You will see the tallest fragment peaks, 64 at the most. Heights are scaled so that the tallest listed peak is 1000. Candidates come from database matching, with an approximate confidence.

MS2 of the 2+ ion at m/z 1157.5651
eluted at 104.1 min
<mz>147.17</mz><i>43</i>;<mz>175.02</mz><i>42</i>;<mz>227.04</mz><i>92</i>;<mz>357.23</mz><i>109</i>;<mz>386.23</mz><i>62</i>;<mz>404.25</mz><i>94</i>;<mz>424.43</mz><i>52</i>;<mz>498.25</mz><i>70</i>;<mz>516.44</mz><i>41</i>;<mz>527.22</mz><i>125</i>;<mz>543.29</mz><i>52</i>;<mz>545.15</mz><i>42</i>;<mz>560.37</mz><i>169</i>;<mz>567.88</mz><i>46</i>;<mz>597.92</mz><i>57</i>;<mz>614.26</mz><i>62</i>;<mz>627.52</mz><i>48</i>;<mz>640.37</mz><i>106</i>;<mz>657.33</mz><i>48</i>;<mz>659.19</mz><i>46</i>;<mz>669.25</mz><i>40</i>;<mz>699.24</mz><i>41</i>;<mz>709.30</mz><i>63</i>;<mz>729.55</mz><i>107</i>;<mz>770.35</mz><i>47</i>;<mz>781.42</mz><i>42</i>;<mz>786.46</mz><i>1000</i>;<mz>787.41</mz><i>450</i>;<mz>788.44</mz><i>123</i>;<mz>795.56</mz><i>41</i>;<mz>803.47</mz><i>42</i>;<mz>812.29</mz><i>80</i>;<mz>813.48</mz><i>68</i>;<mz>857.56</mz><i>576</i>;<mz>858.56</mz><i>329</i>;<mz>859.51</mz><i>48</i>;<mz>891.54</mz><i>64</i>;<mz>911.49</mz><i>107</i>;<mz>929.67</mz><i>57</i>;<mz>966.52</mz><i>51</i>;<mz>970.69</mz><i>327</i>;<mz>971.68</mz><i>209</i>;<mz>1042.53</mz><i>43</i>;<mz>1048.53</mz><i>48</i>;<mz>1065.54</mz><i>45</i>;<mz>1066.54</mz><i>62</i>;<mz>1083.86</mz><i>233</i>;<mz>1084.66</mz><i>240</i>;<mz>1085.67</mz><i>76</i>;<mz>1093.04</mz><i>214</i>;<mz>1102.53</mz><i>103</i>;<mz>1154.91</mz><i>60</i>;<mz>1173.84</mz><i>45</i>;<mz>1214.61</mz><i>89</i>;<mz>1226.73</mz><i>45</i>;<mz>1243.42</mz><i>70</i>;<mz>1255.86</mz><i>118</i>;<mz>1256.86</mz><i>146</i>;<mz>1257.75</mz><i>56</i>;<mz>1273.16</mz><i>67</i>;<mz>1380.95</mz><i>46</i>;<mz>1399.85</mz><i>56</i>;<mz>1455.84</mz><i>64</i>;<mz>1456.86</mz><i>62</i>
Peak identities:
147.17: y1
404.25: y4
560.37: y6
786.46: y8
857.56: y9
970.69: y10
1255.86: y13
1455.84: y15
1093.04: y21++
357.23: b3
543.29: b4
657.33: b5
386.23: y4-H2O
640.37: b5-NH3
1042.53: b9-NH3
1214.61: b11-NH3
1083.86: y21-H2O++ or y11
787.41: y8 isotope
858.56: y9 isotope
971.68: y10 isotope
1456.86: y15 isotope
Best match: (carb)-SPEWNSDTVTAILAPEGVDAAK (prob. 0.80); else something unlisted (prob. 0.20)

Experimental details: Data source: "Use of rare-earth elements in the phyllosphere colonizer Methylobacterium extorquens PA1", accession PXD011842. Species of origin: Methylorubrum extorquens PA1. Recorded for this sample: strain: PA1; material: bacterial cells. Protease used: trypsin. Which instrument and fragmentation? Orbitrap Fusion and HCD. Expect fragment mass errors of up to 0.5 m/z.